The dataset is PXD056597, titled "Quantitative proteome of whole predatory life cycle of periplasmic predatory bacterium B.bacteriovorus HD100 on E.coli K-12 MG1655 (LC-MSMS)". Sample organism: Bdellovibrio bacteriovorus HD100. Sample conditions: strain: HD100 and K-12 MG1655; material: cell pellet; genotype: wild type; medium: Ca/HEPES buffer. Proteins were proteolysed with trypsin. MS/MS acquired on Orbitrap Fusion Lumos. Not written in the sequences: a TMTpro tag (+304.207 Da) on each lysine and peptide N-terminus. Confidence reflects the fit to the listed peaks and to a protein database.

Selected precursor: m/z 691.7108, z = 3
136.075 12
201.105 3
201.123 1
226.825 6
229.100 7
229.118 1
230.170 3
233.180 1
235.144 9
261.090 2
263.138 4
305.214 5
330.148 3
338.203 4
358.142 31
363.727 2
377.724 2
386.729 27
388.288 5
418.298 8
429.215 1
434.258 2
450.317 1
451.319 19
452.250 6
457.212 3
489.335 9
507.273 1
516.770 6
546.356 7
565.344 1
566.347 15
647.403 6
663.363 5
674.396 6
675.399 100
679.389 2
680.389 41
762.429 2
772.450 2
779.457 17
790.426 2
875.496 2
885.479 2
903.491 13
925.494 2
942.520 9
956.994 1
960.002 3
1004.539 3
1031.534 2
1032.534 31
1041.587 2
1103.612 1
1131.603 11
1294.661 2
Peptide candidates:
#1 LAGEPMEVYVNDK - 0.99
Chemical formula: C80[13C]14H151N17[15N]4O28S | Theoretical neutral mass: 2072.1109 Da | Mass error: -0.2 ppm | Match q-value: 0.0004 | Taxon: Bdellovibrio bacteriovorus | Neutral mass: 2072.111 Da | Residues whose order the peaks leave open: none
Fragment annotation: {"y1": 451.319, "y2": 566.347, "y3": 680.389, "y4": 779.457, "y5": 942.520, "y6": 1041.587, "b1": 418.298, "b2": 489.335, "b3": 546.356, "b4": 675.399, "b5": 772.450, "b6": 903.491, "b7": 1032.534, "b8": 1131.603, "b9": 1294.661, "y3-NH3": 663.363, "y4-NH3": 762.429, "y5-NH3": 925.494, "b6-H2O": 885.479, "a4": 647.403, "a6": 875.496, "a7": 1004.539, "a8": 1103.612, "int. PM-CO": 201.105, "int. EV-CO": 201.123, "int. PM": 229.100, "int. EV": 229.118, "int. VY-CO": 235.144, "int. ME": 261.090, "int. VY": 263.138, "int. EPM": 358.142, "int. PMEV": 457.212, "Y immonium": 136.075, "tag ion": 305.214}